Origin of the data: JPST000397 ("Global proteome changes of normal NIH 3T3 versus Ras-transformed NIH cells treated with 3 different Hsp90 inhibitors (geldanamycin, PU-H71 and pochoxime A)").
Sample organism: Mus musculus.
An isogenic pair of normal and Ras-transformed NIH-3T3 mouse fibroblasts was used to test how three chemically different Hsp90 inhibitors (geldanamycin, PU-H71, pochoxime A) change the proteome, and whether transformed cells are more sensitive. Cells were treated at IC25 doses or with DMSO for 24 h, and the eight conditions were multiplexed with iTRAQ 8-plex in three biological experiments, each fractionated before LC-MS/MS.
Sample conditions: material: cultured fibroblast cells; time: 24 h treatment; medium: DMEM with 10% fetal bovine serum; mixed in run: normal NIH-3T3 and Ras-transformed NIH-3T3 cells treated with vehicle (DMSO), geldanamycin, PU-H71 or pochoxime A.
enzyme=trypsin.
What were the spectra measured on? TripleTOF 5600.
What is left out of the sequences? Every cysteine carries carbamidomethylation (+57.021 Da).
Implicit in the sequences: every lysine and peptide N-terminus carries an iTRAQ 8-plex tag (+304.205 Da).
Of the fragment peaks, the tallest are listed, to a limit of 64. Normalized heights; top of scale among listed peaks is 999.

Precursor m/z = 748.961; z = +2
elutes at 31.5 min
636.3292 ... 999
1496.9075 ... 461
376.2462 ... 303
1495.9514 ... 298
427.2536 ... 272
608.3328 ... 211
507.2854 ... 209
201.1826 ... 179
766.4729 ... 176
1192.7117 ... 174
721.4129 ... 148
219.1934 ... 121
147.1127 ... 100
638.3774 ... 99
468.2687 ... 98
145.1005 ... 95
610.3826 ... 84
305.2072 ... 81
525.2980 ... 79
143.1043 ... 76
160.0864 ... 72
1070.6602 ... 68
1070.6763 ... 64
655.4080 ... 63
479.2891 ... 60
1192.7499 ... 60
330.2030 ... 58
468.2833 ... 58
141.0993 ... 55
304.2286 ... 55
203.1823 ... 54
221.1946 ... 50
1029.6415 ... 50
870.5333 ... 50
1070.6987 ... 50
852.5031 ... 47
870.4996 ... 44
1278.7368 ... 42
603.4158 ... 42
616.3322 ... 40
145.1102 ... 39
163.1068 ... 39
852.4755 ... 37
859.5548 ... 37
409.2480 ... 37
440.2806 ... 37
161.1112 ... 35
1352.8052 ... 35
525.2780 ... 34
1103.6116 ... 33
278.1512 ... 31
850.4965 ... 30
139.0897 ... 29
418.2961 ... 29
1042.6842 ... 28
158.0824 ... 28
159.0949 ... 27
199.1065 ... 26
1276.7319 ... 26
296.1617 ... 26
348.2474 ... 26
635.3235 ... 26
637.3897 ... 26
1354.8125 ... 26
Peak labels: 330.2030 [y3 +PTL], 427.2536 [y4 +P], 859.5548 [y5 +K], 1029.6415 [y7 +GL], 468.2687 [b1 +Y], 525.2980 [b2 +G], 638.3774 [b3 +L], 1070.6763 [b4 +K], 409.2480 [y4-18], 507.2854 [b2-18], 440.2806 [a1], 610.3826 [a3], 1042.6842 [a4]
Match: YGLKPPTL (good)
Mods: only the fixed ones | Molecular formula: C57[13C]14H117N15[15N]2O17 | Calculated monoisotopic mass: 1495.9224 Da | Bonds covered: 5 of 7 | Neutral mass: 1495.907 Da